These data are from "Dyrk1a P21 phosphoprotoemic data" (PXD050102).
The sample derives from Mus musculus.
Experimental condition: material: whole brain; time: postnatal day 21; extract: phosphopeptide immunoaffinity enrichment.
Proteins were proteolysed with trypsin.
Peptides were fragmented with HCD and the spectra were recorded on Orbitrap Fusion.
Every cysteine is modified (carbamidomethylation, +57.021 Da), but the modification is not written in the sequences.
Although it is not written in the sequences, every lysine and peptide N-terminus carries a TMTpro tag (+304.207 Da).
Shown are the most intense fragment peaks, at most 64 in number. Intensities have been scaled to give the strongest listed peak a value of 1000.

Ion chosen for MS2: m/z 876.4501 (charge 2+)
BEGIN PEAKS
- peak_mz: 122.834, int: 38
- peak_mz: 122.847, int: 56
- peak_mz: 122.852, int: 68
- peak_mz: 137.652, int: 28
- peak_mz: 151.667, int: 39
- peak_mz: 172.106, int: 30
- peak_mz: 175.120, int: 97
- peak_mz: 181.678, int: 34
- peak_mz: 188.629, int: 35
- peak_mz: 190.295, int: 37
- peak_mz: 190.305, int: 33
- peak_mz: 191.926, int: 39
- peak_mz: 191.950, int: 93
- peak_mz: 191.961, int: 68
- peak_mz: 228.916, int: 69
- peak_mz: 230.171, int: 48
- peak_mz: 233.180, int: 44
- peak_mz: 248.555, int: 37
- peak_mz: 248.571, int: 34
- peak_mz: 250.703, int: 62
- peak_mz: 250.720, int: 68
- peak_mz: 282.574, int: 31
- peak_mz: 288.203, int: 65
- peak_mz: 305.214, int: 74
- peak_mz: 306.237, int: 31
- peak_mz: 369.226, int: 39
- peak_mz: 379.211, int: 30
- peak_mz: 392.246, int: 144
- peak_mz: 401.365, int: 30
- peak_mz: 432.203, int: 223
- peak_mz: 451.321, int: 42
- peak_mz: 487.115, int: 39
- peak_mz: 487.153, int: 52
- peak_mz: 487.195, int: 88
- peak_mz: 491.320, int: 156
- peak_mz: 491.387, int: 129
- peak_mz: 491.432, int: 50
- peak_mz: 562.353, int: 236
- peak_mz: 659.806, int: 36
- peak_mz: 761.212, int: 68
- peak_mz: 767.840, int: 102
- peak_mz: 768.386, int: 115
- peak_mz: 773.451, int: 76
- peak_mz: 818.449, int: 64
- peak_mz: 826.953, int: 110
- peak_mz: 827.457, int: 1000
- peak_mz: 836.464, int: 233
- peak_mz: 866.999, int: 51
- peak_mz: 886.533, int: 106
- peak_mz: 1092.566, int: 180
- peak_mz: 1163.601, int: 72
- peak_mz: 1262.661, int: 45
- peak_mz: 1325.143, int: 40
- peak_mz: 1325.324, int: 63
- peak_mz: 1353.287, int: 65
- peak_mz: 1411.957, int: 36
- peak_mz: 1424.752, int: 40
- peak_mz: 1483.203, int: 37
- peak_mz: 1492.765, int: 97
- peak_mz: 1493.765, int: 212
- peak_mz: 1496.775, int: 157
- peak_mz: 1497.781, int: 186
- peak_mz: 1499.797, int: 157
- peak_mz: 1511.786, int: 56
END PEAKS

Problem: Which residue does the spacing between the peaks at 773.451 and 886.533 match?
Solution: It works out to 113.082, which fits leucine or isoleucine (L/I) (residue mass 113.084).

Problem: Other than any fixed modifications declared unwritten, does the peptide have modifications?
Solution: Yes (phosphorylation on S10).

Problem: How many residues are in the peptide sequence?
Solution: It contains 13 residues.

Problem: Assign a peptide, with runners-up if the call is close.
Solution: SVAPNLPAVS(+79.97)PCR
Confidence in the match: 99%
Lower-ranked matches: none in contention

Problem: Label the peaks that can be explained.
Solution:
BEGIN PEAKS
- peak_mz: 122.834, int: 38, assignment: ?
- peak_mz: 122.847, int: 56, assignment: ?
- peak_mz: 122.852, int: 68, assignment: ?
- peak_mz: 137.652, int: 28, assignment: ?
- peak_mz: 151.667, int: 39, assignment: ?
- peak_mz: 172.106, int: 30, assignment: ?
- peak_mz: 175.120, int: 97, assignment: y1
- peak_mz: 181.678, int: 34, assignment: ?
- peak_mz: 188.629, int: 35, assignment: ?
- peak_mz: 190.295, int: 37, assignment: ?
- peak_mz: 190.305, int: 33, assignment: ?
- peak_mz: 191.926, int: 39, assignment: ?
- peak_mz: 191.950, int: 93, assignment: ?
- peak_mz: 191.961, int: 68, assignment: ?
- peak_mz: 228.916, int: 69, assignment: ?
- peak_mz: 230.171, int: 48, assignment: ?
- peak_mz: 233.180, int: 44, assignment: ?
- peak_mz: 248.555, int: 37, assignment: ?
- peak_mz: 248.571, int: 34, assignment: ?
- peak_mz: 250.703, int: 62, assignment: ?
- peak_mz: 250.720, int: 68, assignment: ?
- peak_mz: 282.574, int: 31, assignment: ?
- peak_mz: 288.203, int: 65, assignment: ?
- peak_mz: 305.214, int: 74, assignment: whole tag
- peak_mz: 306.237, int: 31, assignment: ?
- peak_mz: 369.226, int: 39, assignment: ?
- peak_mz: 379.211, int: 30, assignment: ?
- peak_mz: 392.246, int: 144, assignment: b1
- peak_mz: 401.365, int: 30, assignment: ?
- peak_mz: 432.203, int: 223, assignment: y3
- peak_mz: 451.321, int: 42, assignment: ?
- peak_mz: 487.115, int: 39, assignment: ?
- peak_mz: 487.153, int: 52, assignment: ?
- peak_mz: 487.195, int: 88, assignment: ?
- peak_mz: 491.320, int: 156, assignment: b2
- peak_mz: 491.387, int: 129, assignment: ?
- peak_mz: 491.432, int: 50, assignment: ?
- peak_mz: 562.353, int: 236, assignment: b3
- peak_mz: 659.806, int: 36, assignment: ?
- peak_mz: 761.212, int: 68, assignment: ?
- peak_mz: 767.840, int: 102, assignment: ?
- peak_mz: 768.386, int: 115, assignment: y7-H3PO4
- peak_mz: 773.451, int: 76, assignment: b5
- peak_mz: 818.449, int: 64, assignment: ?
- peak_mz: 826.953, int: 110, assignment: ?
- peak_mz: 827.457, int: 1000, assignment: precursor-H3PO4 2+
- peak_mz: 836.464, int: 233, assignment: ?
- peak_mz: 866.999, int: 51, assignment: ?
- peak_mz: 886.533, int: 106, assignment: b6
- peak_mz: 1092.566, int: 180, assignment: y10-H3PO4
- peak_mz: 1163.601, int: 72, assignment: y11-H3PO4
- peak_mz: 1262.661, int: 45, assignment: y12-H3PO4
- peak_mz: 1325.143, int: 40, assignment: ?
- peak_mz: 1325.324, int: 63, assignment: ?
- peak_mz: 1353.287, int: 65, assignment: ?
- peak_mz: 1411.957, int: 36, assignment: ?
- peak_mz: 1424.752, int: 40, assignment: ?
- peak_mz: 1483.203, int: 37, assignment: ?
- peak_mz: 1492.765, int: 97, assignment: ?
- peak_mz: 1493.765, int: 212, assignment: ?
- peak_mz: 1496.775, int: 157, assignment: ?
- peak_mz: 1497.781, int: 186, assignment: ?
- peak_mz: 1499.797, int: 157, assignment: ?
- peak_mz: 1511.786, int: 56, assignment: ?
END PEAKS

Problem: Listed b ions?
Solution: b1, b2, b3, b5 and b6.